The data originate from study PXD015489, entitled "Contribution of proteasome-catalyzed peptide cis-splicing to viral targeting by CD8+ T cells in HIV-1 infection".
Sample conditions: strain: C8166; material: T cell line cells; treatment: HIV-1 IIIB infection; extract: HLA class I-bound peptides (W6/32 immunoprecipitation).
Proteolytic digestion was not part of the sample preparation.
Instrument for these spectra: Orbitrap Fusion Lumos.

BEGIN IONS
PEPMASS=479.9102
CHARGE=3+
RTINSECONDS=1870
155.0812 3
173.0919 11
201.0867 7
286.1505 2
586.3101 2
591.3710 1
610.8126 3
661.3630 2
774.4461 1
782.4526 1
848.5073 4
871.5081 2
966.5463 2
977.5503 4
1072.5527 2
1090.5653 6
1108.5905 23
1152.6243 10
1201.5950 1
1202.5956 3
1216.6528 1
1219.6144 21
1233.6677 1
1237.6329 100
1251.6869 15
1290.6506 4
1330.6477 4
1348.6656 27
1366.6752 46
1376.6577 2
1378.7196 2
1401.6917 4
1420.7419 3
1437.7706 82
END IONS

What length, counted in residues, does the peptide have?
A total of 11 residues.

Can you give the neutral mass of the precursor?
1436.709 Da [(m/z − 1.00728) × 3].

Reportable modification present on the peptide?
Negative.

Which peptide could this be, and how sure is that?
* AEEMEKERRLF	0.99

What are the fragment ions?
a2 173.0919
b2 201.0867
internal-ER 286.1505
y4 591.3710
y9-17^2+ 610.8126
y6 848.5073
y7 977.5503
y8 1108.5905
y9-18 1219.6144
y9 1237.6329
y10-18 1348.6656
y10 1366.6752

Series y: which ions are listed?
y4, y6, y7, y8, y9 and y10.

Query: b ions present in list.
b2.